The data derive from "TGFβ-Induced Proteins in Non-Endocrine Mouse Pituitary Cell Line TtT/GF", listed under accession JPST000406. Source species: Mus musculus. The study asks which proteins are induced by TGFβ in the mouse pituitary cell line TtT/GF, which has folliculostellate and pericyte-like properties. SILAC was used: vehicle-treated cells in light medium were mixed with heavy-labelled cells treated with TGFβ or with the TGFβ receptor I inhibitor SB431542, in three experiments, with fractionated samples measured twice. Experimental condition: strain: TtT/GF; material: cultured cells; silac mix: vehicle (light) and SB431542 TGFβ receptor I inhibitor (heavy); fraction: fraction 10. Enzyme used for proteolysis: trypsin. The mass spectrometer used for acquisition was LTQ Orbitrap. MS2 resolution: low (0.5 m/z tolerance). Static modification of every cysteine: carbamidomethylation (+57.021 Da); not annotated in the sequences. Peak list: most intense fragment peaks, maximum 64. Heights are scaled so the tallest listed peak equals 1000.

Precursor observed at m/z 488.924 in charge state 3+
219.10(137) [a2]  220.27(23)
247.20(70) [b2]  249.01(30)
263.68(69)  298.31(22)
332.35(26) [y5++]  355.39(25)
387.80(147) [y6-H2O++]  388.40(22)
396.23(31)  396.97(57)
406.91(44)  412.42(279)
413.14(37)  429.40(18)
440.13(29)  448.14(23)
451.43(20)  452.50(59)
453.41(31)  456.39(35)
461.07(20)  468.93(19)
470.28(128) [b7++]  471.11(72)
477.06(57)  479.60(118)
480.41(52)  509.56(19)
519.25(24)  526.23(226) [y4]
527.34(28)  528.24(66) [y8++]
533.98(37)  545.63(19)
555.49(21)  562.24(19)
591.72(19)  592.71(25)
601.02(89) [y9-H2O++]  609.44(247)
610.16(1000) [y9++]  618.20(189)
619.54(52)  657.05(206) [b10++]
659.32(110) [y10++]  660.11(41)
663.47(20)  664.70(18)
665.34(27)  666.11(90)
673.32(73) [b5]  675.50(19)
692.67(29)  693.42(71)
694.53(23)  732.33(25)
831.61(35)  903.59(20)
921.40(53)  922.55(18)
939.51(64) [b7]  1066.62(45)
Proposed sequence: FVYK(+6.02)EEHPFEK(+6.02)
Confidence in the match: firm, 99%
Share of listed intensity explained: 49%
Cleavages seen: 7 of 10
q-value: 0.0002
Source protein: Gamma-aminobutyric acid receptor-associated protein (Gabarap, Q9DCD6)
Location: 3-13
Order not shown by the fragments: K4-E5, P8-E10